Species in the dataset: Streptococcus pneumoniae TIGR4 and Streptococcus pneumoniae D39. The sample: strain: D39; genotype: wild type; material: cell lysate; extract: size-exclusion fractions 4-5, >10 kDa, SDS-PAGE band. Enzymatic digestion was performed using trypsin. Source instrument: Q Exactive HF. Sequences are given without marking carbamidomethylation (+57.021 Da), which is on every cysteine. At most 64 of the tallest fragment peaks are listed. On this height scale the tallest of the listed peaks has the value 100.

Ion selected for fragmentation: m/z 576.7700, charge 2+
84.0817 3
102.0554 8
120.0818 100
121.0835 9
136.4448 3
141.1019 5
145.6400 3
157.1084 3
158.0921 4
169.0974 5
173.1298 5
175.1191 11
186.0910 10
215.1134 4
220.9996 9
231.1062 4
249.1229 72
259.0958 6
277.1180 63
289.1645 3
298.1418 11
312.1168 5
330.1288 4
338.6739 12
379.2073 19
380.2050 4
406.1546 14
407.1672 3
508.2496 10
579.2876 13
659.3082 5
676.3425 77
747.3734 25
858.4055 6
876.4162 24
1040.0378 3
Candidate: FEEAPAEFGR [99%]
Modified residues: none
Theoretical neutral mass: 1151.5247 Da
Error: +0.6 ppm
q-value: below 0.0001
Observed mass: 1151.525 Da
Matched peaks:
84.0817 3 none
102.0554 8 E immonium
120.0818 100 F immonium
121.0835 9 F immonium iso1
136.4448 3 none
141.1019 5 AP-CO internal
145.6400 3 none
157.1084 3 y1-H2O
158.0921 4 y1-NH3
169.0974 5 AP internal
173.1298 5 none
175.1191 11 y1
186.0910 10 none
215.1134 4 y2-NH3
220.9996 9 none
231.1062 4 none
249.1229 72 a2
259.0958 6 none
277.1180 63 b2
289.1645 3 none
298.1418 11 none
312.1168 5 EEA-H2O internal
330.1288 4 EEA internal
338.6739 12 y6^2+
379.2073 19 y3
380.2050 4 none
406.1546 14 b3
407.1672 3 none
508.2496 10 y4
579.2876 13 y5
659.3082 5 y6-NH3
676.3425 77 y6
747.3734 25 y7
858.4055 6 y8-H2O
876.4162 24 y8
1040.0378 3 none